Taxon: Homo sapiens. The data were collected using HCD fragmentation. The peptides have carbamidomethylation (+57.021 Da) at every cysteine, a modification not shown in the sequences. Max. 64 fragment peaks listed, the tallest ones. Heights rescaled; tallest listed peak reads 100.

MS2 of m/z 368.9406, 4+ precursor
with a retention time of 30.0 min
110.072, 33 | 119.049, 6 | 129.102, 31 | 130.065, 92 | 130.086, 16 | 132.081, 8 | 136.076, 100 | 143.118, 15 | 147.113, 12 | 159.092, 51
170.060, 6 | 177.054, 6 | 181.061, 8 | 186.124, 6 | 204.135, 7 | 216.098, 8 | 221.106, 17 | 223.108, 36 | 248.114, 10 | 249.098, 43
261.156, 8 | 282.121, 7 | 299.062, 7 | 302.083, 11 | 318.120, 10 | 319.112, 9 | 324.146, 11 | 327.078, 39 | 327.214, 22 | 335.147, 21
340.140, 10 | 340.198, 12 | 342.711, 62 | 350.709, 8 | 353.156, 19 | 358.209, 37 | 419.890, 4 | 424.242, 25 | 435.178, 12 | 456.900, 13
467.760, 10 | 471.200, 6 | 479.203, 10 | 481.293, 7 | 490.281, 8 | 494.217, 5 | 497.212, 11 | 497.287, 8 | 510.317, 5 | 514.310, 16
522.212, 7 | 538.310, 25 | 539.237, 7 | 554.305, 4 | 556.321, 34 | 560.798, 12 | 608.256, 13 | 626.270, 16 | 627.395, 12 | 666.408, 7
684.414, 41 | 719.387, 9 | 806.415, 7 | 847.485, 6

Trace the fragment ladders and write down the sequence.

The 4+ precursor ion, m/z 368.9406, has neutral mass 1471.733 Da.

From the C-terminus, the y series, with water plus one proton (19.018) as its origin:
y1 147.113: +128.095 = K
y2 204.135: +57.022 = G
y3 261.156: +57.021 = G
y4 358.209: +97.053 = P
y5 514.310: +156.101 = R
y6 627.395: +113.085 = L/I
y7 684.414: +57.019 = G
y8 847.485: +163.071 = Y
How far from the last y ion to MH+? 625.26 = an unresolved gap

b ladder, read from the N-terminal end, beginning with a proton (1.007):
b2 216.098: +215.091 = a gap consistent with N + T, or Q + S
b3 353.156: +137.058 = H
b4 539.237: +186.081 = W
b5 626.270: +87.033 = S

These singly charged ions give only part of the sequence: [215.091]HWSYGLRPGGK. L stands for leucine or isoleucine, which have the same mass.

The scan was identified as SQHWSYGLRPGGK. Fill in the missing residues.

SQ weighs 215.091, for the gap of 215.091.
The peptide's calculated mass is 1471.732 Da.

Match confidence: 99%
Identified fragments:
Imm-H 110.072
y1-H2O 129.102
y1-NH3 130.086
Imm-Y 136.076
y1 147.113
Imm-W 159.092
y2-H2O 186.124
y2 204.135
b2 216.098
y3 261.156
internal HW 324.146
internal GLR 327.214
b3-H2O 335.147
y4-H2O 340.198
y7++ 342.711
b3 353.156
y4 358.209
y11+++ 419.890
y8++ 424.242
y9++ 467.760
internal YGLR 490.281
y5-NH3 497.287
y5 514.310
b4-NH3 522.212
b4 539.237
y10++ 560.798
b5-H2O 608.256
b5 626.270
y6 627.395
y7 684.414
y8 847.485